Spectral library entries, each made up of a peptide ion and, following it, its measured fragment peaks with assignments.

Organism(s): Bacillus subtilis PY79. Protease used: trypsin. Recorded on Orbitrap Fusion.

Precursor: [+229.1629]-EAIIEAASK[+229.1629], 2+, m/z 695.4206
101.071; 1.4
110.072; 1.8
120.081; 3.5
141.066; 1.6
175.119; 2.2
176.160; 3.9
178.230; 10.2
186.088; 1.8
188.160; 3.3
230.171; 29.4 (whole tag)
231.113; 2.7
248.181; 2.2
259.268; 100.0
270.109; 1.3
301.245; 1.4
315.265; 1.5
329.239; 1.8
331.219; 6.0 (a1)
359.214; 13.7 (b1)
367.254; 2.2
376.277; 10.9 (y1)
399.168; 2.5
402.255; 4.7 (a2)
416.264; 3.1
430.251; 20.2 (b2)
433.298; 9.2
463.309; 9.6 (y2)
515.341; 3.0 (a3)
534.347; 5.7 (y3)
543.336; 19.9 (b3)
543.824; 3.9
601.346; 1.6
605.384; 10.0 (y4)
609.359; 1.3
613.854; 1.3
623.359; 1.4
656.420; 7.1 (b4)
658.375; 1.8
672.392; 1.4
673.384; 1.5
686.920; 2.4
734.427; 7.7 (y5)
785.464; 10.1 (b5)
807.411; 5.0
830.517; 22.5
847.511; 9.5 (y6)
850.457; 2.4
856.501; 6.0 (b6)
857.681; 1.3
927.538; 3.3 (b7)
958.576; 6.3
960.593; 2.8 (y7)
1015.567; 3.0
1031.632; 1.6 (y8)
1032.637; 4.8
1058.642; 3.2
1145.673; 4.3
1155.657; 5.5
1161.678; 3.3
1173.678; 7.8
1214.712; 1.8
1215.698; 2.8
1232.715; 40.5
1244.707; 5.2
Match confidence: 0.99